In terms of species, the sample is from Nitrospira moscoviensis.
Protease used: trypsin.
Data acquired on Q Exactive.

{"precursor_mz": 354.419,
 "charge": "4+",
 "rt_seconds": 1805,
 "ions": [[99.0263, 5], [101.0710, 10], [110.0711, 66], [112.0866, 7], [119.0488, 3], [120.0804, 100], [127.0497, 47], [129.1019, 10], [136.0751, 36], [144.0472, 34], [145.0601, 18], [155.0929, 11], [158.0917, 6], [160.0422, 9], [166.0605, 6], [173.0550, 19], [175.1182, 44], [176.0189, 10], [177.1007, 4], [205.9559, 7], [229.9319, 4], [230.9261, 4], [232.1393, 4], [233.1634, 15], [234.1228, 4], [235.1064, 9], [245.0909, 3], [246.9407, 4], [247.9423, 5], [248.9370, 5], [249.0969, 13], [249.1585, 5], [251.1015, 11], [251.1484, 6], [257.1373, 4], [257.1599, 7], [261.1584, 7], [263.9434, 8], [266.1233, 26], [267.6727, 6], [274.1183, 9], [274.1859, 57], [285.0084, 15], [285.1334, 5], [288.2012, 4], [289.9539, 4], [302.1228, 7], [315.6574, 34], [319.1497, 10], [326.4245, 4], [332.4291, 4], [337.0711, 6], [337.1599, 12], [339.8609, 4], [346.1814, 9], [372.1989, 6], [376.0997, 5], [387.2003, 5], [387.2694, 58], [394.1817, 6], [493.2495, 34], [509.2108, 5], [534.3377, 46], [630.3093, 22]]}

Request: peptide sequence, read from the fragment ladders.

A neutral mass of 1413.647 Da follows from the precursor at m/z 354.419 with charge 4+.

y fragments, read from the C-terminus, starting with one water and one proton (19.018):
y1 175.1182: +156.1004 = R
y2 232.1393: +57.0211 = G
y3 346.1814: +114.0421 = N
y4 493.2495: +147.0681 = F
y5 630.3093: +137.0598 = H
Subtract the last y ion from the whole peptide (MH+): 784.34 = an unresolved gap

b series, N-terminal residue first, counted from a proton (1.007):
b2 266.1233: +265.1160 = a gap that may be H + Q (this step gives no order)
b3 337.1599: +71.0366 = A
b4 394.1817: +57.0218 = G
b5 509.2108: +115.0291 = D

Given the precursor mass, the b ion at 509.2108 and the y ion at 630.3093 break bonds that are 276.14 apart: a gap that may be L/I + Y (this step gives no order)

Combined: <265.1160>AGD<276.14>HFNGR. These steps give only the mass of each gap.

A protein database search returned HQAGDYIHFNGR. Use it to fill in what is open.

HQ weighs 265.117, for the gap of 265.1160.
YI weighs 276.147, for the gap of 276.14.
The peptide's calculated mass is 1413.654 Da.

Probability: 99%
Interpreted peaks: 101.0710 Q immonium | 110.0711 H immonium | 112.0866 R-NH3 immonium | 120.0804 F immonium | 136.0751 Y immonium | 145.0601 internal-GD-CO | 158.0917 y1-NH3 | 173.0550 internal-GD | 175.1182 y1 | 232.1393 y2 | 249.0969 b2-NH3 | 251.1484 internal-IH | 257.1373 internal-HF-CO | 266.1233 b2 | 285.1334 internal-HF | 315.6574 y5(2+) | 319.1497 b3-H2O | 337.1599 b3 | 346.1814 y3 | 372.1989 y6(2+) | 394.1817 b4 | 493.2495 y4 | 509.2108 b5 | 630.3093 y5